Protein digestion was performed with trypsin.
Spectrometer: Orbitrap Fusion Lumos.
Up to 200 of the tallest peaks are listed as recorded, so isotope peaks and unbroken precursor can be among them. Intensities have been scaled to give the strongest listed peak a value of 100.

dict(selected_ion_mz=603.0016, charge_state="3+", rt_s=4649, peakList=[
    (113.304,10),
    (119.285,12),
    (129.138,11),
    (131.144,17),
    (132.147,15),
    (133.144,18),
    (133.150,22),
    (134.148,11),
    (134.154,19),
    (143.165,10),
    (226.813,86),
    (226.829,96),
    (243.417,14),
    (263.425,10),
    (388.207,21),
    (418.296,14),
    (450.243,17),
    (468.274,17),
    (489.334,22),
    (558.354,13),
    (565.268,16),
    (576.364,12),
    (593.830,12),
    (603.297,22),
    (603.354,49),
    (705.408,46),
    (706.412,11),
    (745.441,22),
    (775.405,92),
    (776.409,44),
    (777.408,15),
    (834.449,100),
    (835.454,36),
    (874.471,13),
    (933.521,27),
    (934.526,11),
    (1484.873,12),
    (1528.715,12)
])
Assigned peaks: y_3+ +QFR at 450.243 | y_4+ +D at 565.268 | y_6+ +PL at 775.405 | y_6++ at 388.207 | y_7+ +V at 874.471 | b_1+ +[+304.2071]-I at 418.296 | b_2+ +A at 489.334 | b_3+ +S at 576.364 | b_4+ +Q[+0.9840] at 705.408 | b_5+ +E at 834.449 | b_6+ +V at 933.521 | b_3-H2O+ at 558.354 | tag reporter at 129.138 | tag reporter at 131.144 | tag reporter at 132.147 | tag reporter at 133.144 | tag reporter at 133.150 | tag reporter at 134.148 | tag reporter at 134.154 | b_4+ isotope at 706.412 | y_6+ isotope at 776.409 | y_6+ 2nd isotope at 777.408 | b_5+ isotope at 835.454 | b_6+ isotope at 934.526
Assignment: [+304.2071]-IASQ[+0.9840]EVVPLDQFR (0.99)
Modified residues: a TMTpro tag on the N-terminus and deamidation on Q4; Elemental formula: C75[13C]7H132N18[15N]2O25; Error: -1.0 ppm; Explained intensity: 62%; Bond coverage: 9 of 12; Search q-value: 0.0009; Observed mass: 1805.983 Da; Order taken from the database: P8-L9, Q11-R13